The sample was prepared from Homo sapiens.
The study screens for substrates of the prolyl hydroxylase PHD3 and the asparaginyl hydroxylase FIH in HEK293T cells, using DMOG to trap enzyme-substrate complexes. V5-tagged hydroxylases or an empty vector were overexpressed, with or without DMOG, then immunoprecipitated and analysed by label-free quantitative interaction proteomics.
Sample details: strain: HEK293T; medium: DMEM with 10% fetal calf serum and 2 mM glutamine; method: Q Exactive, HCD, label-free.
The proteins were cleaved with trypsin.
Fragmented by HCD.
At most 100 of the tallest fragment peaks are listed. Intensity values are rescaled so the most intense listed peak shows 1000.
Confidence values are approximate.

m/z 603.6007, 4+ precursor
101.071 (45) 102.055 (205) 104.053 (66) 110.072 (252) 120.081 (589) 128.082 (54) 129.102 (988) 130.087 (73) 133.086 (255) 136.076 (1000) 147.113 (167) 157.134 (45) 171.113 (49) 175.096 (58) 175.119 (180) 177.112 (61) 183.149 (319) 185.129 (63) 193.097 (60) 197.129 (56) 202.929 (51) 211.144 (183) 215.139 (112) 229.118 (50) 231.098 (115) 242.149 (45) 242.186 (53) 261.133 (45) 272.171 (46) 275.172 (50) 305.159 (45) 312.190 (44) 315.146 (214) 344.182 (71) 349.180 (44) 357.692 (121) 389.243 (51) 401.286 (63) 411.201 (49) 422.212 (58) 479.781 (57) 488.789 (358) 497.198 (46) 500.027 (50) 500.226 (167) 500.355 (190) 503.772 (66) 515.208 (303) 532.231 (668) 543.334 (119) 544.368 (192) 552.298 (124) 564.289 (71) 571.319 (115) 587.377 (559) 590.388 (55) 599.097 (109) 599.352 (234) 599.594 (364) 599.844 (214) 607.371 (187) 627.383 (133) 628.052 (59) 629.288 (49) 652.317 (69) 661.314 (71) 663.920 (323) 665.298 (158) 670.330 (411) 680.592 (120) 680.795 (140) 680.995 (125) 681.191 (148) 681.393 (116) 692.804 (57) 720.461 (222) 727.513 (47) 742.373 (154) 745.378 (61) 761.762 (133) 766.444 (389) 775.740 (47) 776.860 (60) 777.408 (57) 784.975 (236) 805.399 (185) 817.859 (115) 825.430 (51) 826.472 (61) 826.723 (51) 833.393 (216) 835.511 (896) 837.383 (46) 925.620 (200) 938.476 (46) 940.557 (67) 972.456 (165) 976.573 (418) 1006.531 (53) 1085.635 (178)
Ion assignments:
immonium E: 102.055
y1: 175.119
internal PLT: 312.190
b6^2: 315.146
internal LTE: 344.182
y3: 401.286
b8^2: 422.212
y4: 500.355
b5-NH3: 515.208
b5: 532.231
y9^2: 543.334
precursor-H2O^4: 599.097
precursor-NH3^4: 599.352
y10^2: 607.371
y16^3: 627.383
b6: 629.288
y11^2: 663.920
y12^2: 720.461
y6: 727.513
b7: 742.373
y20^3: 761.762
y13^2: 784.975
y14^2: 835.511
y8: 925.620
y16^2: 940.557
b9: 972.456
y9: 1085.635
Top hit: KSDSNPLTEILKC[+57.0215]PTKVVLLR (confidence 99%)
Modifications: carbamidomethylation on C13 | Chemical formula: C106H187N29O32S | Precursor mass error: +4.9 ppm | Matched intensity: 33% | Cleavages seen: 14 of 20 | From protein: Splicing factor 45 (RBM17, Q96I25) | Position in protein: 290-310 | Organism: Homo sapiens | Neutral mass: 2410.374 Da